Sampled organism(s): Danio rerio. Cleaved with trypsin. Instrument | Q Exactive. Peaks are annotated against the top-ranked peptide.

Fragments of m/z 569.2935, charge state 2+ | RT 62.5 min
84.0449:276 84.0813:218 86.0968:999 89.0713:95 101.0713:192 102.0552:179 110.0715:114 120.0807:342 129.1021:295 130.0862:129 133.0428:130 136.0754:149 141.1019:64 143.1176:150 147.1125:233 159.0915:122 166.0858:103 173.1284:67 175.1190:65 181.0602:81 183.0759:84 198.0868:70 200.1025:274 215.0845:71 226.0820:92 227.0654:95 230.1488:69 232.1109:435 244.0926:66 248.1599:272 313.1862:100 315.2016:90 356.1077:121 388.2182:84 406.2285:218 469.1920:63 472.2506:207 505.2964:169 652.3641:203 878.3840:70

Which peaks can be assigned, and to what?
E-H2O immonium (84.0449), K-NH3 immonium (84.0813), L/I immonium (86.0968), a1 (101.0713), E immonium (102.0552), F immonium (120.0807), y1-H2O (129.1021), y1-NH3 (130.0862), y1 (147.1125), b2-H2O (226.0820), b2-NH3 (227.0654), y2-H2O (230.1488), b2 (244.0926), y2 (248.1599), b3-NH3 (356.1077), y4-H2O (388.2182), y4 (406.2285), b4-NH3 (469.1920), y5 (505.2964), y6 (652.3641)

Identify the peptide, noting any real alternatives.
QDELFVGTTK
Probability correct: 99%

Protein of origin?
Echinoderm microtubule-associated protein-like 2 (eml2, Q4KMH7), residues 504 to 513.

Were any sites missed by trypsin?
Missed cleavages: none.

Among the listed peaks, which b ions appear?
b2.

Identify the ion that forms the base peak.
Assignment for m/z 86.0968: L/I immonium, i.e. the immonium ion of leucine or isoleucine.